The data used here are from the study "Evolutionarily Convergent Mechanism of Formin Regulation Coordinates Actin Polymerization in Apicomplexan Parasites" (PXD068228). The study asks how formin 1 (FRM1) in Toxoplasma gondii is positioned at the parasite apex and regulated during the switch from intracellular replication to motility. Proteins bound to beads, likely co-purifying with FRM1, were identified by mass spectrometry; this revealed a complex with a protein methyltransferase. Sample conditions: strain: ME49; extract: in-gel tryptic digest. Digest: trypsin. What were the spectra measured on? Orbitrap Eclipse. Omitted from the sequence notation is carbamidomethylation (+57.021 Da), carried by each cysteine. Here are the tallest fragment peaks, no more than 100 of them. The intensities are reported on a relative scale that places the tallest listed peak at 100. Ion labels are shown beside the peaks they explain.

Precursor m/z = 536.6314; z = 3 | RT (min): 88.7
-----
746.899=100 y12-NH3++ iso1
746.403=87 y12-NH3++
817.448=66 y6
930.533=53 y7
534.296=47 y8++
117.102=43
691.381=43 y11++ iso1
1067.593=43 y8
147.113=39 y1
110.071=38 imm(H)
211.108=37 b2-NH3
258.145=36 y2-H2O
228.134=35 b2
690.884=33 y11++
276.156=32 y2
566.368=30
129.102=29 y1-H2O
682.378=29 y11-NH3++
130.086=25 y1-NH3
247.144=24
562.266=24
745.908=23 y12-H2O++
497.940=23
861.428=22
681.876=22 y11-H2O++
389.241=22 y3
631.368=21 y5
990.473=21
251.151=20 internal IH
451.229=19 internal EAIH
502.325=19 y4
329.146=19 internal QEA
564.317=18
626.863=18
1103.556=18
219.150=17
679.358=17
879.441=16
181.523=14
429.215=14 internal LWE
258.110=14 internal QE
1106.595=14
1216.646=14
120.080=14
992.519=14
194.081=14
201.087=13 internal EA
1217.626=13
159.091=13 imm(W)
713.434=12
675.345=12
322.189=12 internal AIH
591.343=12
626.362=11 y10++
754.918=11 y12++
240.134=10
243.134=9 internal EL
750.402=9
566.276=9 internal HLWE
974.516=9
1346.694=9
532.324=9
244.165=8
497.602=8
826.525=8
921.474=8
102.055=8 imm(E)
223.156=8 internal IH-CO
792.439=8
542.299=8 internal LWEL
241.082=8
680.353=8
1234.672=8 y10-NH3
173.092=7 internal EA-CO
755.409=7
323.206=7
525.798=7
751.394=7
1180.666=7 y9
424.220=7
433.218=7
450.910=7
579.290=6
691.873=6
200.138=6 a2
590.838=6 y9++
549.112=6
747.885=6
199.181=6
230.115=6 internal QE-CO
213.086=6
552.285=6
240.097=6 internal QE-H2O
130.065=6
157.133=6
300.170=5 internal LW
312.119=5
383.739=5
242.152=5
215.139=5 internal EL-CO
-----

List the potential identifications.
VQEAIHLWELLEK
Confidence: confident

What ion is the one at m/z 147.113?
The peak at m/z 147.113 belongs to y1, i.e. the last residue (K), charge 1+.

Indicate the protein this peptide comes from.
Eukaryotic translation initiation factor 3 subunit K (TGME49_262040, A0A125YTI0), residues 107 to 119.

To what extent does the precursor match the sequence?
The deviation from the calculated m/z of 536.6312 is +0.3 ppm.

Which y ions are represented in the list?
y1, y2, y3, y4, y5, y6, y7, y8, y9, y10, y11 and y12.